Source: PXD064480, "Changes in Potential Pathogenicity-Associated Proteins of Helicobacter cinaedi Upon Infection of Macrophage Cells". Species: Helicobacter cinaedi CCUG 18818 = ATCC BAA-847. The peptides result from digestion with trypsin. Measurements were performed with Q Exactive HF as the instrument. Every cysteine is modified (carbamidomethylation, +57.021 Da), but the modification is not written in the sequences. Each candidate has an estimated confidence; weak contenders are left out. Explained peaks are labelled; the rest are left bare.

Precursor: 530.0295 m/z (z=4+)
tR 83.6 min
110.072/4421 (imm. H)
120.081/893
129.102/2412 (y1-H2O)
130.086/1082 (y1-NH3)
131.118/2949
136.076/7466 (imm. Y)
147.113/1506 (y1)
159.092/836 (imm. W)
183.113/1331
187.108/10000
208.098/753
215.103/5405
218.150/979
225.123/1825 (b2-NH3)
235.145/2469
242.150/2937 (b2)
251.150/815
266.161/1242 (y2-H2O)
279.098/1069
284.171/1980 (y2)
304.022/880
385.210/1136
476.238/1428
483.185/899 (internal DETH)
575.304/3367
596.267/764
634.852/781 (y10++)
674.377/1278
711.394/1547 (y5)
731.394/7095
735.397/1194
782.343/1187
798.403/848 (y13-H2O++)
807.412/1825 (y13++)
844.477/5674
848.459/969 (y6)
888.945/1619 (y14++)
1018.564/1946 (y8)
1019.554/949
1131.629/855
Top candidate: LQVYDETHLGLHWQIHK (confidence 99%)
Modifications: none | Formula: C98H145N27O26 | Calculated mass: 2116.0854 Da | Precursor mass error: +1.6 ppm | Explained intensity: 41% | Protein match: 3-octaprenyl-4-hydroxybenzoate decarboxylase (yigC, A0AAI8MNU3) | Residues the ladder does not order: L1-Q2, D5-T7, H8-L9, G10-L11, W13-I15